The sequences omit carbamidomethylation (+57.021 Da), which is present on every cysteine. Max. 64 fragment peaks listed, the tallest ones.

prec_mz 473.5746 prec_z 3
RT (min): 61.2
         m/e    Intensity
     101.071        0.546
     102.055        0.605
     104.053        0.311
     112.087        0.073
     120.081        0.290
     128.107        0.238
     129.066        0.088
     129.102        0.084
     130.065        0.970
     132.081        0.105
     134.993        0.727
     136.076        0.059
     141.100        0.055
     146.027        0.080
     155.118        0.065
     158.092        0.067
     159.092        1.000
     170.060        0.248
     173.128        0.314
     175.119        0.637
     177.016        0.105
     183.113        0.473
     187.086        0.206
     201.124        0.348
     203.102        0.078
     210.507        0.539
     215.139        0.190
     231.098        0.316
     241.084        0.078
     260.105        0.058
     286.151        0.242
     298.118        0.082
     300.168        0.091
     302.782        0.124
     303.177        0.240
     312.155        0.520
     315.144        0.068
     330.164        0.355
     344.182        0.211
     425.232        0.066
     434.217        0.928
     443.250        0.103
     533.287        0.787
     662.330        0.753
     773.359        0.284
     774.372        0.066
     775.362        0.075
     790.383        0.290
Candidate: VTEIWQEVMQR (confidence 99%)
Molecular formula: C62H99N17O19S; Theoretical neutral mass: 1417.7024 Da; Error: -0.3 ppm; Explained intensity: 67%; Bond coverage: 9 of 10; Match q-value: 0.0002; Taxon: Homo sapiens; Observed mass: 1417.702 Da
Fragment matches: 175.119 (y1) | 303.177 (y2) | 434.217 (y3) | 533.287 (y4) | 662.330 (y5) | 790.383 (y6) | 201.124 (b2) | 330.164 (b3) | 443.250 (b4) | 158.092 (y1-NH3) | 286.151 (y2-NH3) | 773.359 (y6-NH3) | 183.113 (b2-H2O) | 312.155 (b3-H2O) | 173.128 (a2) | 203.102 (int TE-CO) | 231.098 (int TE) | 260.105 (int MQ) | 315.144 (int WQ) | 344.182 (int TEI) | 101.071 (Q immonium) | 102.055 (E immonium) | 104.053 (M immonium) | 112.087 (R-NH3 immonium) | 159.092 (W immonium)

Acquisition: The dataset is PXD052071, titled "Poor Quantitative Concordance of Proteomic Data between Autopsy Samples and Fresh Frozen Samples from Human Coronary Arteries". The specimen is from Homo sapiens. Protein digestion was performed with trypsin. Data were collected with HCD fragmentation on Q Exactive HF.